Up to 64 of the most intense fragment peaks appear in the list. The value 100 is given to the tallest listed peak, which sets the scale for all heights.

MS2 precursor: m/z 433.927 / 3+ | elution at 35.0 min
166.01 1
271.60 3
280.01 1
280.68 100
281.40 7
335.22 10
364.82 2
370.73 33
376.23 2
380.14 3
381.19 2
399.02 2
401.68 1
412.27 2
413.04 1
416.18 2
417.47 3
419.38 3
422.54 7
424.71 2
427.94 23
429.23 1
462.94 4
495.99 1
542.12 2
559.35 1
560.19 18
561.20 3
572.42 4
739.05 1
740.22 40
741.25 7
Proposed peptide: [+229.1629]-NLDPAPSK[+229.1629]
Confidence: near certain, 99%
Modified residues: a TMT 6/10/11-plex tag on the N-terminus and a TMT 6/10/11-plex tag on K8
Elemental formula: C52[13C]8H100N12[15N]2O17
Intensity explained: 82%
Bond coverage: 5 of 7
Measured neutral mass: 1298.759 Da
Assigned peaks: [(280.68, "y3++"), (335.22, "b4++"), (364.82, "y5++"), (370.73, "b5++"), (376.23, "y1+"), (419.38, "b6++"), (427.94, "p-H2O+++"), (560.19, "y3+"), (561.20, "y3+ isotope"), (740.22, "b5+"), (741.25, "b5+ isotope")]

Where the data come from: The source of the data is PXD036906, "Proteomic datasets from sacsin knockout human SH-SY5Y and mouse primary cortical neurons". organism=Mus musculus. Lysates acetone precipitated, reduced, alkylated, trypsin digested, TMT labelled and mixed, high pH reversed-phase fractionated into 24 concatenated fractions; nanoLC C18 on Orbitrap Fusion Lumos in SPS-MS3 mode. For digestion, trypsin was used. Fragmentation by CID. Fragment tolerance: 0.5 m/z.